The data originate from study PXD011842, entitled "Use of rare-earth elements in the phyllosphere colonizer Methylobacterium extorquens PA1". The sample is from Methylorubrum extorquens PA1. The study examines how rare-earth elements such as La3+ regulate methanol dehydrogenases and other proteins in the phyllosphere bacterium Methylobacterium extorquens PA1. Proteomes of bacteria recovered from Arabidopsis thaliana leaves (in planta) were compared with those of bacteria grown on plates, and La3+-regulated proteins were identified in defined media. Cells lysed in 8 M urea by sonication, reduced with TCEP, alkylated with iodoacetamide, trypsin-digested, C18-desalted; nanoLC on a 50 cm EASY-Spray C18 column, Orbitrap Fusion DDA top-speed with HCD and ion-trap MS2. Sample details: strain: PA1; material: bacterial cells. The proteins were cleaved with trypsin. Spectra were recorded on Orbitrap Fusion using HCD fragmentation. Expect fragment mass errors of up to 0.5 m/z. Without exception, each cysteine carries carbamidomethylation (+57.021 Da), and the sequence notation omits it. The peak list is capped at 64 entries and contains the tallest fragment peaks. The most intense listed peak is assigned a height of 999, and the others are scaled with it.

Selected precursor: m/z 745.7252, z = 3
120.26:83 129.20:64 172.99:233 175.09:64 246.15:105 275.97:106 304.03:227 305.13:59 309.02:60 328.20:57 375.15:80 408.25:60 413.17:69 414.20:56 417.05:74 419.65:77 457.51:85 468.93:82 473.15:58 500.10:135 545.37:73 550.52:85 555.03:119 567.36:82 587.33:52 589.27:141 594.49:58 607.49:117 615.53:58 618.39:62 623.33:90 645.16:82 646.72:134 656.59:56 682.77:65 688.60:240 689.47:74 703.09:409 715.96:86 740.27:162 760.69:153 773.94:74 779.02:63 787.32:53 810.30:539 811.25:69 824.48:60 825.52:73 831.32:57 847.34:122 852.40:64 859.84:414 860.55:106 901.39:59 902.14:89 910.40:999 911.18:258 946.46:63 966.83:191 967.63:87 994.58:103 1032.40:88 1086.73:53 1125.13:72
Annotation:
y1+ 175.09
y2+ 246.15
y3+ 375.15
y5+ 589.27
y7+ 825.52
y7++ 413.17
y12++ 703.09
y12+++ 468.93
y13++ 760.69
y14++ 810.30
y15++ 859.84
y16++ 910.40
y17++ 966.83
y18++ 1032.40
y18+++ 688.60
b1+ 172.99
b2+ 304.03
b7+ 831.32
y4-NH3+ 473.15
b4-H2O+ 500.10
y10-H2O++ or y15-H2O+++ 567.36
Ranked matches:
- [+43.0058]-EMLTVVDRPVVQHVVDEAR (confidence 90%)
PTMs: carbamylation on the N-terminus
Molecular formula: C95H159N29O31S
Calculated monoisotopic mass: 2234.1478 Da
Precursor error: +2.7 ppm
Cleavages seen: 12 of 18
Source protein: UTP--glucose-1-phosphate uridylyltransferase (galU, A0A2N9AP30)
Measured neutral mass: 2234.154 Da
Residues the ladder does not order: R8-Q12, H13-V14, V15-D16